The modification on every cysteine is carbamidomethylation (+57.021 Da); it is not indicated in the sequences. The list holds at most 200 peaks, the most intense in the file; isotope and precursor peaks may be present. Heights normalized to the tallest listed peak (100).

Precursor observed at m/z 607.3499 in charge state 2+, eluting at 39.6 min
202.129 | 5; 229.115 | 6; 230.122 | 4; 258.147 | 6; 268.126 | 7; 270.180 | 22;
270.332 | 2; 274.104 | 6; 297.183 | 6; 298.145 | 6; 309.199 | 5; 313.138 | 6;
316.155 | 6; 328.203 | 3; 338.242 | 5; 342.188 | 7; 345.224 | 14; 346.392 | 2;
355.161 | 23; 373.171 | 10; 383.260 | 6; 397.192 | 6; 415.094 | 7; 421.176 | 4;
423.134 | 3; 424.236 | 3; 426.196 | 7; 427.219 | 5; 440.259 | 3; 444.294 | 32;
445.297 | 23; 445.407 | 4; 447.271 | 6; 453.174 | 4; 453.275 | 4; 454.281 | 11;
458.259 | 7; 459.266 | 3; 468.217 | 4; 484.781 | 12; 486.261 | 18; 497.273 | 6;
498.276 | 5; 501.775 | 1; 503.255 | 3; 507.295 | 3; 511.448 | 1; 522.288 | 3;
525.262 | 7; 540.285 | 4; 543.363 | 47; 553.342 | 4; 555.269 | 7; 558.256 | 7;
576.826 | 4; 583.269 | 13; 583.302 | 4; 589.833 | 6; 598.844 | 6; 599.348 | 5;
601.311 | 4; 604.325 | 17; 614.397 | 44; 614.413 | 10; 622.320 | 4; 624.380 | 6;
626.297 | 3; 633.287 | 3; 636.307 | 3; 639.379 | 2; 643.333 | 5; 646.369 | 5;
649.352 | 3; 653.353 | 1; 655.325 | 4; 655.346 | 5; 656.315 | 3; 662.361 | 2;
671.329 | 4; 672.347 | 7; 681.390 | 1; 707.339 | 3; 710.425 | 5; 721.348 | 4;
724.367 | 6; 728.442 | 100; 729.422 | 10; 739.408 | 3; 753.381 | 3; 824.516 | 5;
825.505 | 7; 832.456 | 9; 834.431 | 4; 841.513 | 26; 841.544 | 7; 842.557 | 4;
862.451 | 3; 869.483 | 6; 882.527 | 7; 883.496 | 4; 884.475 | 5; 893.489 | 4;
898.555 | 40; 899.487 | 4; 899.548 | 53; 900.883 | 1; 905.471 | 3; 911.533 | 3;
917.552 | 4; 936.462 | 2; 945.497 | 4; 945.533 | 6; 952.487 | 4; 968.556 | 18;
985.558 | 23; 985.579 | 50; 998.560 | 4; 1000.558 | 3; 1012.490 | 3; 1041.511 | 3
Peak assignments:
229.115 b2
258.147 int LSG
270.180 int AVV
298.145 b3-H2O
316.155 b3
328.203 y3-NH3
345.224 y3
355.161 b4-H2O
373.171 b4
444.294 y4
458.259 a5
459.266 a5+i
484.781 y10-NH3(2+)
486.261 b5
543.363 y5
583.269 b6-NH3
598.844 prec-NH3(2+)
599.348 prec-NH3(2+)+i
614.397 y6
671.329 b7
728.442 y7
753.381 b8-NH3
841.513 y8
869.483 b9
898.555 y9
968.556 y10-NH3
985.579 y10
Interpretation: DLSGLNAVVIGR
Confidence: very high, 99%
Molecular formula: C52H92N16O17; Monoisotopic mass: 1212.6826 Da; Explained intensity: 50%; Backbone bonds with an ion: 8 of 11; Source protein: Bifunctional protein FolD (folD, Q578R0); Neutral mass: 1212.685 Da

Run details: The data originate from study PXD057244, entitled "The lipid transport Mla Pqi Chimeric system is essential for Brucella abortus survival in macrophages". The analysed material came from Brucella abortus. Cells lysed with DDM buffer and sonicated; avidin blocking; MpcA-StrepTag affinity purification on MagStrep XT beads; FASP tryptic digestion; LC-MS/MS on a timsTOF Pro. Experimental condition: material: cell lysate; extract: Strep-tag affinity pull-down of MpcA (MagStrep XT beads). Protease: trypsin. Instrument: timsTOF Pro.